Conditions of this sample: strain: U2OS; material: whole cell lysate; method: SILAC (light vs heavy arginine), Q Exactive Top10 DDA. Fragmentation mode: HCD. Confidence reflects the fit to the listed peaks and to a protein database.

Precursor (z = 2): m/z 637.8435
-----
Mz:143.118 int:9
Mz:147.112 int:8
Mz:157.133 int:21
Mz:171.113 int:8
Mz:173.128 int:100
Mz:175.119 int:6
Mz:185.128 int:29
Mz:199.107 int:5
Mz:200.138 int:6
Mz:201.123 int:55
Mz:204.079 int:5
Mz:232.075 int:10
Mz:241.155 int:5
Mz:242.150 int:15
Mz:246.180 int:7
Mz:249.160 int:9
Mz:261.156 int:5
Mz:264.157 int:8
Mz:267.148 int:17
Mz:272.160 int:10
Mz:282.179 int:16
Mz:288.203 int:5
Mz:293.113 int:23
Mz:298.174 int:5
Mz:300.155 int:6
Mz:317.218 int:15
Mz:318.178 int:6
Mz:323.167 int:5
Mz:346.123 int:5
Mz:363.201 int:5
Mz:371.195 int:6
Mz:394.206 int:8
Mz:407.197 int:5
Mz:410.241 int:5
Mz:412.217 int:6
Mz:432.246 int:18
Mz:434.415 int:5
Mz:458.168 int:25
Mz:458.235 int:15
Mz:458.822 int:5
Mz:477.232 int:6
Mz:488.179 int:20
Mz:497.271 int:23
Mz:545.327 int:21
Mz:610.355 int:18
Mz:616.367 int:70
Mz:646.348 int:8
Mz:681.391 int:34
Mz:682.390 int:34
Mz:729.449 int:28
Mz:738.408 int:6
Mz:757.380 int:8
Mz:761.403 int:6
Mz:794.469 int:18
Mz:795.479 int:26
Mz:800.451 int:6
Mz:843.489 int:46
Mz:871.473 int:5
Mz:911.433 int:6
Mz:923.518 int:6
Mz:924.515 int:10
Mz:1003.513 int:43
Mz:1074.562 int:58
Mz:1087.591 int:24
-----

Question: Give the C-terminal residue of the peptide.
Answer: K (lysine).

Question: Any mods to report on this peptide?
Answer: Yes, it has carbamidomethylation on C4.

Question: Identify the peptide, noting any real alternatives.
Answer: SLAC[Carbamidomethyl]NIALDAVK
Estimated confidence: secure
Other contenders: none close

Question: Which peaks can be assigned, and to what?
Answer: 147.112 (y1), 246.180 (y2), 317.218 (y3), 432.246 (y4), 545.327 (y5), 616.367 (y6), 729.449 (y7), 843.489 (y8), 1003.513 (y9), 1074.562 (y10), 201.123 (b2), 272.160 (b3), 173.128 (a2), 143.118 (int AV-CO), 157.133 (int LA-CO), 171.113 (int AV), 185.128 (int LA), 204.079 (int AC[Carbamidomethyl]-CO), 232.075 (int AC[Carbamidomethyl]), 300.155 (int ALD)

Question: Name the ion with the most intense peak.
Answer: Ion a2 is the peak at m/z 173.128: the first 2 residues (SL), charge 1+, minus CO.